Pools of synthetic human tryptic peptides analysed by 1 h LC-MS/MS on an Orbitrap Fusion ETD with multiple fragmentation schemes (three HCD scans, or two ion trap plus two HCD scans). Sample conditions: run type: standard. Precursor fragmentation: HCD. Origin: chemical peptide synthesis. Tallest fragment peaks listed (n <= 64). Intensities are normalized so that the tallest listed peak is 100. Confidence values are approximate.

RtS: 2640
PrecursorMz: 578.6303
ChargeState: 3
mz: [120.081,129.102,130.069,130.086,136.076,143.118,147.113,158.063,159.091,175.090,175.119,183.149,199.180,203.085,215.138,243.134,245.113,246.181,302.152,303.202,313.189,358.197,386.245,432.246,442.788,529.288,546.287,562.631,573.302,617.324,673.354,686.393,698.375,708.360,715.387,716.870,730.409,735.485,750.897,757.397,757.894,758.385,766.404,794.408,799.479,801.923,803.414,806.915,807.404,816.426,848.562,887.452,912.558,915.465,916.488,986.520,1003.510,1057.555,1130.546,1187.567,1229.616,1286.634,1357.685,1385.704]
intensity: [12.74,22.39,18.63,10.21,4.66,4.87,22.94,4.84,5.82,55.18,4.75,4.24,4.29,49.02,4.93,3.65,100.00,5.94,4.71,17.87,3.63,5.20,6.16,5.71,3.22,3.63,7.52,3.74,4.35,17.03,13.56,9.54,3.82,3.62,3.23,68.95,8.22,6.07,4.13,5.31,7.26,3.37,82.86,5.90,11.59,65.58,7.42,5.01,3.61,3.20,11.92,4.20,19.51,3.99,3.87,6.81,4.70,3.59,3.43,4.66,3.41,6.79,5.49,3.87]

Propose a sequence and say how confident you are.
MAVSWRSWLANEGVK
Conf.: 99%
Next best: none found

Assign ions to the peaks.
129.10 = y1-H2O, 130.09 = y1-NH3, 147.11 = y1, 159.09 = imm. W, 175.09 = a2, 203.09 = b2, 246.18 = y2, 302.15 = b3, 303.20 = y3, 432.25 = y4, 529.29 = VSWR internal, 546.29 = y5, 617.32 = y6, 673.35 = y11²⁺, 708.36 = y12-NH3²⁺, 716.87 = y12²⁺, 730.41 = y7, 757.40 = y13-H2O²⁺, 757.89 = y13-NH3²⁺, 766.40 = y13²⁺, 801.92 = y14²⁺, 916.49 = y8